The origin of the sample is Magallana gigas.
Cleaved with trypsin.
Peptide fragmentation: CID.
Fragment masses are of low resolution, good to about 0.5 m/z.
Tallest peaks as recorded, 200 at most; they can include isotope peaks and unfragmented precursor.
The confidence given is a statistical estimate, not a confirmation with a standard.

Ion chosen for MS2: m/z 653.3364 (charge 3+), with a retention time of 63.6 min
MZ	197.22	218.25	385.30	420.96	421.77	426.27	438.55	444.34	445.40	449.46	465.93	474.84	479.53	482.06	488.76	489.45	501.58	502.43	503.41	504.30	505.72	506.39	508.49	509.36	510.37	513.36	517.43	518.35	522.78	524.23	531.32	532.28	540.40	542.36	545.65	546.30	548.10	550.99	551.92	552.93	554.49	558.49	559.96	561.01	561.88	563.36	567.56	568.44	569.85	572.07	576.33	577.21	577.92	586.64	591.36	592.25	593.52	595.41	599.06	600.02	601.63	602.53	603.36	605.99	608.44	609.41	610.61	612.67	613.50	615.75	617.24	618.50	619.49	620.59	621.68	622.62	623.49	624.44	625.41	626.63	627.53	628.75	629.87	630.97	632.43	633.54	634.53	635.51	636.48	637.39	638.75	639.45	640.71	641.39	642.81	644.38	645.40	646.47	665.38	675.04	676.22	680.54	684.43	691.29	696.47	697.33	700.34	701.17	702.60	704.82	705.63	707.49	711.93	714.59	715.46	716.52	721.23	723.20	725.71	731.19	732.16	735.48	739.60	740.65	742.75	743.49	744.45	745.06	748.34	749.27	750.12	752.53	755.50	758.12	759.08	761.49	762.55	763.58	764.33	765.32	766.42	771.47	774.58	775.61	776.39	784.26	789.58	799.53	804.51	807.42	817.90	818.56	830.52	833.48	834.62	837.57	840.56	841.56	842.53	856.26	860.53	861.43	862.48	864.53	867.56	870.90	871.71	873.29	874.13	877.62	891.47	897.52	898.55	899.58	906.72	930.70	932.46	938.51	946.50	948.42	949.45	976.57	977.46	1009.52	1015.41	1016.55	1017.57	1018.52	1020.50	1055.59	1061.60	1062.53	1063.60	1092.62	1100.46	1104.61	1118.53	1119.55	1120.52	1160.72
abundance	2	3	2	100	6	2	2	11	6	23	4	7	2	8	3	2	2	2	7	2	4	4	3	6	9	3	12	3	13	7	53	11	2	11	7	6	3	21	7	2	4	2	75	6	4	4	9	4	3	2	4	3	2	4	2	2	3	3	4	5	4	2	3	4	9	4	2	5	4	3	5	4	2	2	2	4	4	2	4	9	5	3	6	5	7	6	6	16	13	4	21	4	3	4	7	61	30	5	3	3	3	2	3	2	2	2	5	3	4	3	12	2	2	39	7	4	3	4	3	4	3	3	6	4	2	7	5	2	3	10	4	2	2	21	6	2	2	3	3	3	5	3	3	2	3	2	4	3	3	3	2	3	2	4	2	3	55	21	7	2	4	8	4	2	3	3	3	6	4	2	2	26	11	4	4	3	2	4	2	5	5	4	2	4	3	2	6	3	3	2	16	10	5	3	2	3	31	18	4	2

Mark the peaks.
218.25 [y2], 444.34 [y4], 531.32 [y5], 644.38 [y6], 743.49 [y7], 840.56 [y8], 420.96 [y8^2], 897.52 [y9], 449.46 [y9^2], 833.48 [b9], 1061.60 [b11], 1118.53 [b12], 559.96 [b12^2], 714.59 [b15^2], 758.12 [b16^2], 550.99 [b12-18^2], 705.63 [b15-18^2], 608.44 [b13^2 or b6], 532.28 [y5+i], 645.40 [y6+i], 834.62 [b9+i], 841.56 [y8+i], 898.55 [y9+i], 1062.53 [b11+i], 1119.55 [b12+i]

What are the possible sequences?
- VNAGHEPGADLGPVISPEAK (confidence 99%)

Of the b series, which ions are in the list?
b9, b11, b12, b15 and b16.